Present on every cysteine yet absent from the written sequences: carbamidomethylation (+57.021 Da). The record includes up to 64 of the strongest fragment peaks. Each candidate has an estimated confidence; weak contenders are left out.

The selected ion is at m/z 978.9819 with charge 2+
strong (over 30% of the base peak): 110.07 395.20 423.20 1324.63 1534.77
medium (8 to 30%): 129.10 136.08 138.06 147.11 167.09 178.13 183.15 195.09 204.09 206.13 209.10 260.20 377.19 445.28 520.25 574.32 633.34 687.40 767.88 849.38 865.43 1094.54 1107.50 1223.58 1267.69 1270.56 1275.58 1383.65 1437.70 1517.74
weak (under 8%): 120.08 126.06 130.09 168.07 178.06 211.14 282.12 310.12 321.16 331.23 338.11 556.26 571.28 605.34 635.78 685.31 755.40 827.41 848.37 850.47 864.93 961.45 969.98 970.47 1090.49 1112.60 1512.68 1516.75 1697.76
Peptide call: LN[Deamidated]GHPITEDEYLENALK
Posterior probability: 80%
Runners-up: LDGHPITEDEYLENALK, probability 15%
More than one peptide fits the precursor and some of the fragments.
Peak assignments, assuming the first: 1534.77 y13, 395.20 a4, 423.20 b4, 110.07 imm H, 1324.63 y11, 167.09 int. GH-CO, 195.09 int. GH, 1270.56 b11, 147.11 y1, 445.28 y4, 1107.50 b10, 260.20 y2, 633.34 b6, 767.88 y13(2+), 1094.54 y9, 687.40 y6, 129.10 y1-H2O, 183.15 int. PI-CO, 1223.58 y10, 136.08 imm Y, 520.25 b5, 574.32 y5, 1437.70 y12, 1517.74 y13-NH3, 1383.65 b12, 849.38 b15(2+), 865.43 y15(2+) 13C, 130.09 y1-NH3, 635.78 b11(2+), 310.12 int. N[Deamidated]GH, 850.47 y7, 331.23 y3, 970.47 parent-NH3(2+), 864.93 y15(2+), 1512.68 b13, 605.34 a6, 556.26 int. PITED, 1697.76 b15, 211.14 int. PI, 685.31 int. PITEDE, 1516.75 y13-H2O, 969.98 parent-H2O(2+), 827.41 y14-H2O(2+)

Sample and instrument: Source organism: Homo sapiens. Recorded for this sample: material: stimulated saliva; extract: LysC and trypsin digest; method: nano-LC C18 reversed phase, Q Exactive HF, top12 DDA HCD. Protease used: trypsin. How were the ions fragmented? By HCD.